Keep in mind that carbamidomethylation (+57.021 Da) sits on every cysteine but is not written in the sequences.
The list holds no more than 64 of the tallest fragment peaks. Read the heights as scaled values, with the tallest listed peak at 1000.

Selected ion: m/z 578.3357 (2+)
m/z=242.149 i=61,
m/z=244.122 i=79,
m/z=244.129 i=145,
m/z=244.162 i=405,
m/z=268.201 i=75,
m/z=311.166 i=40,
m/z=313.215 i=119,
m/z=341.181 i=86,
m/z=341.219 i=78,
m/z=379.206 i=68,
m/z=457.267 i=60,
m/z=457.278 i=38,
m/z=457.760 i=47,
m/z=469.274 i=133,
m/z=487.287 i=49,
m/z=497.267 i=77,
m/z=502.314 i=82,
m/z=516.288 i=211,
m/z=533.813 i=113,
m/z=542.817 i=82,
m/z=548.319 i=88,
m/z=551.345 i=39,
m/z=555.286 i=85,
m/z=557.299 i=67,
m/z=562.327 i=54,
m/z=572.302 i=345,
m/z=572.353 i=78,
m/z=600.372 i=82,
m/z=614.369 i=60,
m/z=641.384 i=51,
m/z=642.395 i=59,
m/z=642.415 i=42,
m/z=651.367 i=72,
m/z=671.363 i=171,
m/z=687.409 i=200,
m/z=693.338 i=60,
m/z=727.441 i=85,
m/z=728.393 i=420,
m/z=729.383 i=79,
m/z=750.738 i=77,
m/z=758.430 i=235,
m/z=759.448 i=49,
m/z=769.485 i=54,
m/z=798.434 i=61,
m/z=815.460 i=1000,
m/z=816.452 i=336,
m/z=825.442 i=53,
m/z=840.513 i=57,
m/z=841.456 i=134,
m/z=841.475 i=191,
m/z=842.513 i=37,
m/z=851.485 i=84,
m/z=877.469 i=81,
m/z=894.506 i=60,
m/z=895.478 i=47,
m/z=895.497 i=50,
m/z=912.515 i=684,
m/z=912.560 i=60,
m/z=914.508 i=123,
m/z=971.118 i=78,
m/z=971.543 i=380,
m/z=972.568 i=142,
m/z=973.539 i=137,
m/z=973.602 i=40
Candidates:
- ALGVGASIKDPK (very high)
Molecular formula: C51H90N14O16
Monoisotopic mass: 1154.6659 Da
Mass error: -7.8 ppm
Backbone bonds with an ion: 9 of 11
From protein: Peroxisomal multifunctional enzyme type 2 (HSD17B4, P51659)
Organism: Homo sapiens
Measured neutral mass: 1154.657 Da
Termini: one end was not made by the enzyme
Order taken from the database: K9-D10, P11-K12
Ion assignments: {"b3": 242.149, "int KD": 244.129, "y2": 244.162, "y3-H2O": 341.181, "b4": 341.219, "y9++": 457.760, "b6": 469.274, "y4": 487.287, "y11-H2O++": 533.813, "y11++": 542.817, "y5": 600.372, "b8-H2O": 651.367, "y6": 687.409, "y7": 758.430, "y8-NH3": 798.434, "y8": 815.460, "b10-H2O": 894.506, "b10-NH3": 895.497, "b10": 912.515, "y9": 914.508, "y10": 971.543}

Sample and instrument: The sample comes from Homo sapiens. The digestion used trypsin. The instrument in this experiment was autoflex.